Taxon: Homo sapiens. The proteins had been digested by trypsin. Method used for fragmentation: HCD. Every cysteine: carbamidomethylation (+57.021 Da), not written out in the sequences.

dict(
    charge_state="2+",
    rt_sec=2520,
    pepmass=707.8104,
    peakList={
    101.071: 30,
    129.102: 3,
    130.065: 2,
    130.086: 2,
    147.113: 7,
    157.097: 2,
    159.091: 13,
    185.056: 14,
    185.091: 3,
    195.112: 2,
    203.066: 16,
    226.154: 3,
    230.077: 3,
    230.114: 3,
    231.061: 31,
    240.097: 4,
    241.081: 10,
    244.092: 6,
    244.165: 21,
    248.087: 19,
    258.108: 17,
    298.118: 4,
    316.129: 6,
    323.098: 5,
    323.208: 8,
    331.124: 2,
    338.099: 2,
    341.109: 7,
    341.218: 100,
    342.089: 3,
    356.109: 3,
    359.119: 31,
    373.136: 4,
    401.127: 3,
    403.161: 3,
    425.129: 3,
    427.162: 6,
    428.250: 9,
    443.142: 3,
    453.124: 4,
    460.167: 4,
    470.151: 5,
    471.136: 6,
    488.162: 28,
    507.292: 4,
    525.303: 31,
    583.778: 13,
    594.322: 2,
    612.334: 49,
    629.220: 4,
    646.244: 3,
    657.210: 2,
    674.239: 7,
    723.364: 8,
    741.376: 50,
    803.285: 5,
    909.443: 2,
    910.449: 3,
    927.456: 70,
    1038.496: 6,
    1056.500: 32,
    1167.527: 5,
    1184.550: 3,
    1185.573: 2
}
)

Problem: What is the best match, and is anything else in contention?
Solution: DDQEWESPSPPK
How sure: confident

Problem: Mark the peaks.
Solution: imm Q = 101.071, y1-18 = 129.102, y1-17 = 130.086, y1 = 147.113, int SP-28 = 157.097, imm W = 159.091, int SP = 185.091, int PP = 195.112, a2 = 203.066, y2-18 = 226.154, int QE-28 = 230.114, b2 = 231.061, int QE-18 = 240.097, int DQ = 244.092, y2 = 244.165, int QE = 258.108, int EW-18 = 298.118, int EW = 316.129, y3-18 = 323.208, a3 = 331.124, b3-18 = 341.109, y3 = 341.218, b3-17 = 342.089, b3 = 359.119, int DQE = 373.136, int WES = 403.161, y4 = 428.250, a4 = 460.167, b4-18 = 470.151, b4-17 = 471.136, b4 = 488.162, y5-18 = 507.292, y5 = 525.303, y10-18(2+) = 583.778, y6-18 = 594.322, y6 = 612.334, a5 = 646.244, b5-17 = 657.210, b5 = 674.239, y7-18 = 723.364, y7 = 741.376, b6 = 803.285, y8-18 = 909.443, y8 = 927.456, y9-18 = 1038.496, y9 = 1056.500, y10-17 = 1167.527, y10 = 1184.550

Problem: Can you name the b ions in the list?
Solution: b2, b3, b4, b5 and b6.

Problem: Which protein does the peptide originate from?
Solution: Death-associated protein 1 (DAP, P51397), residues 43 to 54.